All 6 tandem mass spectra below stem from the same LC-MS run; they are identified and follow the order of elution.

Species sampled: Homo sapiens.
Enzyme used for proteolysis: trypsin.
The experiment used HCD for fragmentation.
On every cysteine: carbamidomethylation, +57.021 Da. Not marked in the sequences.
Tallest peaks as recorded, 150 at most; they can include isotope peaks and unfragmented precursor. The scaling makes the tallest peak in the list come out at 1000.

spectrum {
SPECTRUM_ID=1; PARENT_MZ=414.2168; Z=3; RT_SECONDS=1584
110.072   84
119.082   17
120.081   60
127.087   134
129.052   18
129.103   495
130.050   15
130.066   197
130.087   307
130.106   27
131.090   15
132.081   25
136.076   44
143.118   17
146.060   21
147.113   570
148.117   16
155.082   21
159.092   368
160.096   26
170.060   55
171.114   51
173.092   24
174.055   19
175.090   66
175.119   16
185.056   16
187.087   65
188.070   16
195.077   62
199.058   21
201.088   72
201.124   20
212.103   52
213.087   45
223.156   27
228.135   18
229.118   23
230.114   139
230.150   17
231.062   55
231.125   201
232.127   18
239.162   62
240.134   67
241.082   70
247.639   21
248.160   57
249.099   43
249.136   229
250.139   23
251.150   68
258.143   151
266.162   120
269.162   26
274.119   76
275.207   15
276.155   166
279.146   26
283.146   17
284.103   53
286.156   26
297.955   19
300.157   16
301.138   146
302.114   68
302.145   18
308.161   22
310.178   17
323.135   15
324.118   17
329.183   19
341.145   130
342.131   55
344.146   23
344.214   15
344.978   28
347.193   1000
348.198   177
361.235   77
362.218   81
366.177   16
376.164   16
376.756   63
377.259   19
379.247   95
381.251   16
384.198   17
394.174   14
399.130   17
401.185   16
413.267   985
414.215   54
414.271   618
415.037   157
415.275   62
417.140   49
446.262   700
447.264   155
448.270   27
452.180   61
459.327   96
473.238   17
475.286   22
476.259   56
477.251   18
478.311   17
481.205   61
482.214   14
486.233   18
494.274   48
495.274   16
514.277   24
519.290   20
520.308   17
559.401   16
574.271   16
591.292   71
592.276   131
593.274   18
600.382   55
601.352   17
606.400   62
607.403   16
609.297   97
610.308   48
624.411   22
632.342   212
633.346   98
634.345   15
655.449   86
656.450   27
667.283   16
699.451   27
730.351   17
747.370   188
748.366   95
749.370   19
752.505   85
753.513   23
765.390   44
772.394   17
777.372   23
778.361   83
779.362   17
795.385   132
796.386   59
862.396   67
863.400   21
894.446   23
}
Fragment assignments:
ion	m/z
imm. H	110.072
y1-18	129.103
y1-17	130.087
y1-17 13C	131.090
int(VA-28)	143.118
y1	147.113
y1 13C	148.117
imm. W	159.092
imm. W 13C	160.096
int(VA)	171.114
int(AE-28)	173.092
int(AE)	201.088
int(IN[Deamidated]-28)	201.124
int(HI-28)	223.156
int(IN[Deamidated])	229.118
int(N[Deamidated]D)	231.062
b4(2+)	247.639
b2-17	249.136
b2-17 13C	250.139
int(HI)	251.150
y2-18	258.143
b2	266.162
int(DW-28)	274.119
y2	276.155
int(WV)	286.156
int(VAE)	300.157
int(DW)	302.114
y5-17(2+)	308.161
y3-18	329.183
int(IN[Deamidated]D)	344.146
y3	347.193
y3 13C	348.198
b3-18	361.235
b3-17	362.218
int(HIN[Deamidated])	366.177
b3	379.247
int(DWV)	401.185
precursor(3+)	414.215
int(N[Deamidated]DW)	417.140
y4	446.262
y4 13C	447.264
y4 13C2	448.270
b4-18	476.259
b4-17	477.251
int(HIN[Deamidated]D)	481.205
int(WVAE)	486.233
b4	494.274
b4 13C	495.274
b5-18	591.292
b5-17	592.276
b5-17 13C	593.274
b5	609.297
y5	632.342
y5 13C	633.346
y5 13C2	634.345
y6	747.370
b6-18	777.372
b6-17	778.361
b6-17 13C	779.362
b6	795.385
b6 13C	796.386
y7	862.396
y7 13C	863.400
b7	894.446
Match: KHIN[Deamidated]DWVAEK
Posterior probability: 0.99
Close rivals: none

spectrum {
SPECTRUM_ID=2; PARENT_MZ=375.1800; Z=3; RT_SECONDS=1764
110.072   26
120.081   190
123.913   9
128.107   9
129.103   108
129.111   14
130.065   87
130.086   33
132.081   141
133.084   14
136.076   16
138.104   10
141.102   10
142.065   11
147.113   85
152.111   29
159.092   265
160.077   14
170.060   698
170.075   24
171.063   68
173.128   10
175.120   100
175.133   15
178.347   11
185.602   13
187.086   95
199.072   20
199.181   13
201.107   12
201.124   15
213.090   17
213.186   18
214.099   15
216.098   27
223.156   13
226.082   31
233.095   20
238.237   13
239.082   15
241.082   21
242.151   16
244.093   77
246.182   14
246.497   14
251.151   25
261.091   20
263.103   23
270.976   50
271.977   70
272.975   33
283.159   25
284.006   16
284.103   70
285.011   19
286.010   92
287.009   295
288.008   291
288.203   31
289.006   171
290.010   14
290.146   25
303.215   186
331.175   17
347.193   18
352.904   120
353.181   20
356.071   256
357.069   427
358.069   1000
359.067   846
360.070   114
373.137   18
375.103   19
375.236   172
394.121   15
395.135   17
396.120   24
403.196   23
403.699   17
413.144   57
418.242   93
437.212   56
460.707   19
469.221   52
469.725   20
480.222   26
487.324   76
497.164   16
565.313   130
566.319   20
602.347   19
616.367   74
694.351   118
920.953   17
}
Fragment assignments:
ion	m/z
imm. F	120.081
y1-18	129.103
y1-17	130.086
y1	147.113
y2(2+)	152.111
imm. W	159.092
y4(2+)	283.159
b2-17	284.103
y2	303.215
y6-18(2+)	403.196
y6-18(2+) 13C	403.699
b3-17	413.144
y3	418.242
y7-17(2+)	460.707
y7(2+)	469.221
y7(2+) 13C	469.725
y4	565.313
y4 13C	566.319
y5	694.351
Match: WNEQ[Deamidated]FDRK
Posterior probability: 0.98
Close rivals: none

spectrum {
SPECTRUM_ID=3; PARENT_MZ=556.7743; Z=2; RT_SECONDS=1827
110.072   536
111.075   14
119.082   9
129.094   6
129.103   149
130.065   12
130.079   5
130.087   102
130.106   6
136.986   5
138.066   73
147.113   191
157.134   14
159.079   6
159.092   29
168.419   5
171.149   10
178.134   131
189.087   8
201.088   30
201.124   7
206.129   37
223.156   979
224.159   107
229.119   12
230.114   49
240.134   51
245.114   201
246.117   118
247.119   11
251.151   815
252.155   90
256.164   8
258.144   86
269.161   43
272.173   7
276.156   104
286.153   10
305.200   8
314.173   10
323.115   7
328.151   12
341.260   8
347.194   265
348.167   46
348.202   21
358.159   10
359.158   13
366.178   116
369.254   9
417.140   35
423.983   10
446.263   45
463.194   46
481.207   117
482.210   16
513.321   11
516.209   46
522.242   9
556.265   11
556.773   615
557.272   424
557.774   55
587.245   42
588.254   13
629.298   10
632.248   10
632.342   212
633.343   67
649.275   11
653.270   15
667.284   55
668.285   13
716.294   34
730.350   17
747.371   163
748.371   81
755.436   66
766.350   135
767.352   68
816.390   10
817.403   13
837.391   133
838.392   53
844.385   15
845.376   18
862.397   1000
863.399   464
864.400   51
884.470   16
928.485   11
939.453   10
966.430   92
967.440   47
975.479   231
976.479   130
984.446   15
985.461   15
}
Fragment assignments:
ion	m/z
imm. H	110.072
imm. H 13C	111.075
y1-18	129.103
y1-17	130.087
y1	147.113
imm. W	159.092
int(AE)	201.088
int(IN[Deamidated]-28)	201.124
a2	223.156
a2 13C	224.159
int(IN[Deamidated])	229.119
b2	251.151
b2 13C	252.155
y2-18	258.144
y2	276.156
y3	347.194
b3-18	348.167
b3	366.178
int(N[Deamidated]DW)	417.140
y4	446.263
b4-18	463.194
b4	481.207
b4 13C	482.210
int(N[Deamidated]DWV)	516.209
precursor(2+)	556.773
precursor(2+) 13C	557.272
precursor(2+) 13C2	557.774
y5	632.342
y5 13C	633.343
b5-18	649.275
b5	667.284
b5 13C	668.285
y6-17	730.350
y6	747.371
y6 13C	748.371
b6	766.350
b6 13C	767.352
b7	837.391
b7 13C	838.392
y7-18	844.385
y7-17	845.376
y7	862.397
y7 13C	863.399
y7 13C2	864.400
b8	966.430
b8 13C	967.440
y8	975.479
y8 13C	976.479
Match: HIN[Deamidated]DWVAEK
Posterior probability: 0.99
Close rivals: none

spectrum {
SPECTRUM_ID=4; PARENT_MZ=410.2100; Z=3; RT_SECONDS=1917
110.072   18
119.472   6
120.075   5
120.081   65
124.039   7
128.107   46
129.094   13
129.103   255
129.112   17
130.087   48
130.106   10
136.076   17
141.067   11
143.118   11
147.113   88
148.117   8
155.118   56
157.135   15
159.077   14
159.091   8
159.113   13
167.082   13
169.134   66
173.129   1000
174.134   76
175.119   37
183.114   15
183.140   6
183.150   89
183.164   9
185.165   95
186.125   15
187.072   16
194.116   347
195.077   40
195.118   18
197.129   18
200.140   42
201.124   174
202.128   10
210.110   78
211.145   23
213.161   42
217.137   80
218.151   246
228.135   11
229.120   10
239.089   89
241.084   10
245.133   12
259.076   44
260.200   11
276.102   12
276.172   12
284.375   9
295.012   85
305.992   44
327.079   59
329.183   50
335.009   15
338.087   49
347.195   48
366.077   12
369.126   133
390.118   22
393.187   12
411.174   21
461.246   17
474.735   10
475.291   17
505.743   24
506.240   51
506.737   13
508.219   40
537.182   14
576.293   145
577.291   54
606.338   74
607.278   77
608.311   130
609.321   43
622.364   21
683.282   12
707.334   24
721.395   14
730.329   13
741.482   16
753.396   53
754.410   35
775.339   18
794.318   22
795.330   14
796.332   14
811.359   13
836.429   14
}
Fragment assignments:
ion	m/z
imm. F	120.081
y1-18	129.103
y1-17	130.087
y1-18 13C	130.106
y1	147.113
y1 13C	148.117
a2	173.129
a2 13C	174.134
b2-18	183.114
y2-18	200.140
b2	201.124
b2 13C	202.128
y2	218.151
int(VQ)	228.135
int(QM[Oxidation])	276.102
int(FK)	276.172
b3	329.183
y3	347.195
y4	475.291
y8-18(2+)	505.743
b8(2+)	506.240
b8(2+) 13C	506.737
y5	622.364
y6	753.396
Match: TVQM[Oxidation]MFKEAK
Posterior probability: 0.95
Close rivals: TVQMM[Oxidation]FKEAK, 0.05

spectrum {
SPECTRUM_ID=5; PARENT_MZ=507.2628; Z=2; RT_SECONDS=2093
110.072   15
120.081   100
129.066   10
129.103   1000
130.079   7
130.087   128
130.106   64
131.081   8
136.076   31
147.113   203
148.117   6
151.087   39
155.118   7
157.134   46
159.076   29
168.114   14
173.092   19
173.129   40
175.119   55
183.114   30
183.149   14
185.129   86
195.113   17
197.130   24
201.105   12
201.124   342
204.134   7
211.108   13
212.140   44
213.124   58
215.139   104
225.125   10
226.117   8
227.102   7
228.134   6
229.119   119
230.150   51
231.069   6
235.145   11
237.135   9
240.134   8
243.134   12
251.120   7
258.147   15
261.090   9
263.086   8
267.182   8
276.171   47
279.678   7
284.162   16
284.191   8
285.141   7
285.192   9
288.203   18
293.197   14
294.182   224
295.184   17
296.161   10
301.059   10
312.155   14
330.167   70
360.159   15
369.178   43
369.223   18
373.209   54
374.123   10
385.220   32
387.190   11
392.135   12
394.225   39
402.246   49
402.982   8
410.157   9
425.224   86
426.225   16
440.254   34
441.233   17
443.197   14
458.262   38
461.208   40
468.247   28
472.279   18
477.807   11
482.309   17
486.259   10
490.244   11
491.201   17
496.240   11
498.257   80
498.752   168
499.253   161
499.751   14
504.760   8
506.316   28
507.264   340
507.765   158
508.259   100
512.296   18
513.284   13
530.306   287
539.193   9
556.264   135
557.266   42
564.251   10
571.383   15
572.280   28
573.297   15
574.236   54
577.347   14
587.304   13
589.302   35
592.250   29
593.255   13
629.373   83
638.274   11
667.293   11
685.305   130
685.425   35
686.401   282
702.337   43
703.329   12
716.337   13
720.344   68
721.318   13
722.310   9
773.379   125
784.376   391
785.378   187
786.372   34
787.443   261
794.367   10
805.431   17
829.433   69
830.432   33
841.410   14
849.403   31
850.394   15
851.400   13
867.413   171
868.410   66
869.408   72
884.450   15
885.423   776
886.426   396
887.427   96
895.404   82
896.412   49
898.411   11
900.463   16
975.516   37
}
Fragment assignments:
ion	m/z
imm. F	120.081
y1-18	129.103
y1-17	130.087
y1-18 13C	130.106
y1	147.113
y1 13C	148.117
int(TV-28)	173.129
int(TV-18)	183.114
int(TV)	201.124
b2-18	212.140
b2-17	213.124
int(VQ[Deamidated])	229.119
b2	230.150
int(Q[Deamidated]M)	261.090
int(MM)	263.086
y2-18	276.171
y2	294.182
y2 13C	295.184
int(TVQ[Deamidated]-18)	312.155
int(TVQ[Deamidated])	330.167
int(VQ[Deamidated]M)	360.159
int(Q[Deamidated]MM)	392.135
int(MMF)	410.157
y3	425.224
y3 13C	426.225
b4-18	440.254
b4-17	441.233
b4	458.262
int(TVQ[Deamidated]M)	461.208
int(VQ[Deamidated]MM)	491.201
precursor-18(2+)	498.257
precursor-17(2+)	498.752
precursor-17(2+) 13C	499.253
precursor-17(2+) 13C2	499.751
precursor(2+)	507.264
precursor(2+) 13C	507.765
y4	556.264
y4 13C	557.266
b5-17	572.280
b5	589.302
y5	685.305
b6-18	702.337
b6	720.344
y6	784.376
y6 13C	785.378
b7-18	849.403
b7-17	850.394
b7-17 13C	851.400
b7	867.413
b7 13C	868.410
b7 13C2	869.408
y7	885.423
y7 13C	886.426
y7 13C2	887.427
Match: KTVQ[Deamidated]MMFK
Posterior probability: 0.99
Close rivals: none

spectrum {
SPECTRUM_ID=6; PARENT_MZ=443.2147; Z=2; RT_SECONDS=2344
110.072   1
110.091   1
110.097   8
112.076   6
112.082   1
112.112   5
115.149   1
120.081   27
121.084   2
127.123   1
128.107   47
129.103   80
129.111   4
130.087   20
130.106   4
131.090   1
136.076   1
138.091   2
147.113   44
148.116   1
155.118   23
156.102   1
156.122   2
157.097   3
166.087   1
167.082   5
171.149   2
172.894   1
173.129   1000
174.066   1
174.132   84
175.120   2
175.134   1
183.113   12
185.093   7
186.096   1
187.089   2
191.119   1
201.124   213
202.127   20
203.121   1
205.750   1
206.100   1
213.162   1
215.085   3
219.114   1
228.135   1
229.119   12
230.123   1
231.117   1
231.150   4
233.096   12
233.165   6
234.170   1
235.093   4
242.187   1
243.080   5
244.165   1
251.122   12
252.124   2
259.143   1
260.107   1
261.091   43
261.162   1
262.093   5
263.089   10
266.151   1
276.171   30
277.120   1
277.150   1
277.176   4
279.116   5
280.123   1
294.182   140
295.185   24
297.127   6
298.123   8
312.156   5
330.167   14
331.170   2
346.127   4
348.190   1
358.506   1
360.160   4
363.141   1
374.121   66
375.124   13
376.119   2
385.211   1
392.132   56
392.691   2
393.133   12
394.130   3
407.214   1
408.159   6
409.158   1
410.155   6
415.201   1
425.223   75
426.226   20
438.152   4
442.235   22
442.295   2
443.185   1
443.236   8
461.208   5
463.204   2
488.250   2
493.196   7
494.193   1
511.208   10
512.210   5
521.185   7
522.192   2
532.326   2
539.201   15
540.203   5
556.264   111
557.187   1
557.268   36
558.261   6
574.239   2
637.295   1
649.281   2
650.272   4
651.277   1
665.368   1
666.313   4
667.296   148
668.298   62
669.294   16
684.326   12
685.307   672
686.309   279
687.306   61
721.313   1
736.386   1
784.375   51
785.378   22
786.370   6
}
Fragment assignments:
ion	m/z
imm. F	120.081
imm. F 13C	121.084
y1-18	129.103
y1-17	130.087
y1-18 13C	130.106
y1-17 13C	131.090
y1	147.113
y1 13C	148.116
a2	173.129
a2 13C	174.132
a2 13C2	175.134
b2-18	183.113
b2	201.124
b2 13C	202.127
int(VQ[Deamidated])	229.119
int(VQ[Deamidated]) 13C	230.123
int(Q[Deamidated]M-28)	233.096
int(MM-28)	235.093
int(MF-28)	251.122
int(MF-28) 13C	252.124
int(Q[Deamidated]M)	261.091
int(Q[Deamidated]M) 13C	262.093
int(MM)	263.089
y2-18	276.171
y2-18 13C	277.176
int(MF)	279.116
int(MF) 13C	280.123
y2	294.182
y2 13C	295.185
b3-18	312.156
b3	330.167
b3 13C	331.170
int(VQ[Deamidated]M)	360.160
int(Q[Deamidated]MM)	392.132
y6(2+)	392.691
int(Q[Deamidated]MM) 13C	393.133
y3-18	407.214
int(MMF)	410.155
y3	425.223
y3 13C	426.226
b4	461.208
int(Q[Deamidated]MMF)	539.201
int(Q[Deamidated]MMF) 13C	540.203
y4	556.264
y4 13C	557.268
b5-18	574.239
y5	685.307
y5 13C	686.309
y5 13C2	687.306
b6-18	721.313
y6	784.375
y6 13C	785.378
Match: TVQ[Deamidated]MMFK
Posterior probability: 0.99
Close rivals: none